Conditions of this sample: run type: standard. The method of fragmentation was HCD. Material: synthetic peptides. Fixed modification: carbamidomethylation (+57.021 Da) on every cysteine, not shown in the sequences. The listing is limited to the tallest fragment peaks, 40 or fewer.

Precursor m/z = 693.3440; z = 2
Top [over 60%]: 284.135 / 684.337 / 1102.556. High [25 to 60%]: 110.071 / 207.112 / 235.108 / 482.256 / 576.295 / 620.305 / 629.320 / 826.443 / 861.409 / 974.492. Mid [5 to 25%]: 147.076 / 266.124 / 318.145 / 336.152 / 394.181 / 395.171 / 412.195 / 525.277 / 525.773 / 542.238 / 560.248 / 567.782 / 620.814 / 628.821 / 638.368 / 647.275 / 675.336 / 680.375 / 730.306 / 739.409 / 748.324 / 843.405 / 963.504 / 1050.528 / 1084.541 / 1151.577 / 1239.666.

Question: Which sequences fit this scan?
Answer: SFTSHSTLIQHQ (confidence 99%)

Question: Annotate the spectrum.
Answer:
ion	m/z
b10	1102.556
y2	284.135
prec-H2O²⁺	684.337
y10²⁺	576.295
y7	826.443
imm. H	110.071
b9	974.492
b11²⁺	620.305
y8²⁺	482.256
b8	861.409
a2	207.112
b2	235.108
b5	560.248
y9²⁺	525.773
y8	963.504
y1	147.076
y3	412.195
y9	1050.528
y6	739.409
y3-NH3	395.171
y4	525.277
b6	647.275
b5-H2O	542.238
y3-H2O	394.181
b3	336.152
y2-H2O	266.124
y5	638.368
b10-H2O	1084.541
b7-H2O	730.306
y10	1151.577
y10-NH3²⁺	567.782
b7	748.324
b8-H2O	843.405
b3-H2O	318.145